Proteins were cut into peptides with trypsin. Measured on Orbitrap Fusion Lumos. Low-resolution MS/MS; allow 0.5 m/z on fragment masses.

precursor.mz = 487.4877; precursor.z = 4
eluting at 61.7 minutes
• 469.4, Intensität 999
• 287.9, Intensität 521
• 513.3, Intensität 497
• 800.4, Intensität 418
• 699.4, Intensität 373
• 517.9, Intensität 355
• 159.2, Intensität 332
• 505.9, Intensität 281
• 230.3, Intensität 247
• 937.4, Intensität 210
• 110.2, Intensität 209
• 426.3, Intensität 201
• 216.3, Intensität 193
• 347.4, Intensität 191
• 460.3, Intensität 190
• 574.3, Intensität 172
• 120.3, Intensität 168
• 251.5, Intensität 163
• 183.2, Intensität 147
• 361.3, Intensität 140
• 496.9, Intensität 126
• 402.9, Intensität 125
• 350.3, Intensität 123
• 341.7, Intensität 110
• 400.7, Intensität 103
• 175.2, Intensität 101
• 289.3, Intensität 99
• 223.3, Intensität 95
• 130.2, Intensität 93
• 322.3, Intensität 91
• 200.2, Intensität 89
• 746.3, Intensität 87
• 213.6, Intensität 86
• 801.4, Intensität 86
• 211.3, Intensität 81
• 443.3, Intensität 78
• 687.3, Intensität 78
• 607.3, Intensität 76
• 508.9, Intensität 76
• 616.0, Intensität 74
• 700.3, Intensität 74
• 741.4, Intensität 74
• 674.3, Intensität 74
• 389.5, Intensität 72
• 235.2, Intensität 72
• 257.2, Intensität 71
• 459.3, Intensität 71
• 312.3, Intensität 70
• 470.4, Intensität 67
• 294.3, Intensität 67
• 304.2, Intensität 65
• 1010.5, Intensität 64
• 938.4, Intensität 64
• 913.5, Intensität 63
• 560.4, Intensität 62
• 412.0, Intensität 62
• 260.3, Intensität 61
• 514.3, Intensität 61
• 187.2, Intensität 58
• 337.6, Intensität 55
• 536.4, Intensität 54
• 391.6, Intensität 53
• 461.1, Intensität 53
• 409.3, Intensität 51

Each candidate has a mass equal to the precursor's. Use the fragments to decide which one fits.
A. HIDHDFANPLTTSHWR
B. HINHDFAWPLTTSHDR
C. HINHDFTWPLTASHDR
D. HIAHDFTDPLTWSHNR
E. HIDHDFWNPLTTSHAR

HIAHDFTDPLTWSHNR, labeled D. Ion types: b and y; matched: 5 for A, 8 for B, 9 for C, 28 for D and 8 for E.

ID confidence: 99%
Fragment annotation: {"110.2": "imm. H", "159.2": "imm. W", "175.2": "y1", "213.6": "y3^2+", "223.3": "a2", "230.3": "b4^2+", "257.2": "y4^2+", "287.9": "b5^2+", "289.3": "y2", "304.2": "b3-18", "322.3": "b3", "350.3": "y5^2+", "361.3": "b6^2+", "400.7": "y6^2+", "412.0": "b7^2+", "426.3": "y3", "459.3": "b4", "460.3": "b8-18^2+", "469.4": "b8^2+", "496.9": "y8-18^2+ or y12^3+", "505.9": "y8^2+", "508.9": "b9-18^2+", "513.3": "y4", "514.3": "y4 isotope", "517.9": "b9^2+", "574.3": "b5 or b10^2+", "616.0": "b11-18^2+", "687.3": "y11^2+", "699.4": "y5", "700.3": "y5 isotope", "800.4": "y6", "801.4": "y6 isotope", "913.5": "y7", "937.4": "b8", "938.4": "b8 isotope", "1010.5": "y8"}